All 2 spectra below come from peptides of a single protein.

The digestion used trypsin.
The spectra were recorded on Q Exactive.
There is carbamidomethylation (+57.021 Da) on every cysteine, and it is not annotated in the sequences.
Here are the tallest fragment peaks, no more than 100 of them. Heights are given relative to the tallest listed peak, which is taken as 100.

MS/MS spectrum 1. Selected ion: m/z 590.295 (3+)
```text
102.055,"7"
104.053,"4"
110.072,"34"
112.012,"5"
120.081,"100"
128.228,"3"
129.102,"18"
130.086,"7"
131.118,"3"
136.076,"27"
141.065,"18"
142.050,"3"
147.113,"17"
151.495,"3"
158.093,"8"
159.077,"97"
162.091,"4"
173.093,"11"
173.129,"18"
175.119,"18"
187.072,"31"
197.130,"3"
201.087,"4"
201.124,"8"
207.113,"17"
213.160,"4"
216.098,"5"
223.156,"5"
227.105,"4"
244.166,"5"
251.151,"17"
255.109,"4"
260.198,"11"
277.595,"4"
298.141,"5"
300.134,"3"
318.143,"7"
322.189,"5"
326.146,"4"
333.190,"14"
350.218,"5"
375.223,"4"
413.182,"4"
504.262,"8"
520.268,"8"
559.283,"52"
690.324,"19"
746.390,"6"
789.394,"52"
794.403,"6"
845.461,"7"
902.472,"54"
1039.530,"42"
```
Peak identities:
102.055: immonium E
104.053: immonium M
110.072: immonium H
158.093: y1-NH3
159.077: a2
173.093: int(TA)
175.119: y1
187.072: b2
201.087: int(EA)
213.160: int(LV)
216.098: int(NT)
223.156: int(LH-CO)
227.105: int(PE)
251.151: int(LH)
298.141: int(PEA)
322.189: int(ALH)
333.190: y3
350.218: int(HLV)
520.268: y9²⁺
559.283: y5
690.324: y6
789.394: y7
902.472: y8
1039.530: y9
Interpretation: DASGNTALHLVMPEASR - high, 99%

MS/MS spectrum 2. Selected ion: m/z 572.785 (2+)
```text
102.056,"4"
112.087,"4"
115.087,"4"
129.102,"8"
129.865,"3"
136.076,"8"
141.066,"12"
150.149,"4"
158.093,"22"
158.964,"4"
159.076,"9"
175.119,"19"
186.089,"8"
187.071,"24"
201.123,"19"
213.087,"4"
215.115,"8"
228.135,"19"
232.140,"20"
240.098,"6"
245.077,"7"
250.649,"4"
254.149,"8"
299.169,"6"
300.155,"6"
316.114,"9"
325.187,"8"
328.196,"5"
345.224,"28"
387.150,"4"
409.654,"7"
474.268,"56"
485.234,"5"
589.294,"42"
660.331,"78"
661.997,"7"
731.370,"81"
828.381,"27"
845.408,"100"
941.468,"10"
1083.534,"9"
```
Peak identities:
102.056: immonium E
112.087: immonium R-NH3
158.093: y1-NH3
159.076: a2
175.119: y1
186.089: int(NA)
187.071: b2
215.115: y2-NH3
228.135: int(IN)
232.140: y2
245.077: int(DE)
299.169: int(INA)
300.155: b3
316.114: int(ADE)
328.196: y3-NH3
345.224: y3
387.150: int(AADE)
474.268: y4
485.234: b5
589.294: y5
660.331: y6
731.370: y7
828.381: y8-NH3
845.408: y8
941.468: y9-NH3
Interpretation: ADINAADEIGR - high, 99%

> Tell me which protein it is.
Ankyrin repeat-containing protein (TPE_0240, S6A2J8, Treponema pedis).

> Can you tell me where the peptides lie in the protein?
DASGNTALHLVMPEASR (309-325), ADINAADEIGR (674-684).

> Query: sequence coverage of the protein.
The sequence coverage is 28 of 930 residues, equal to 3%.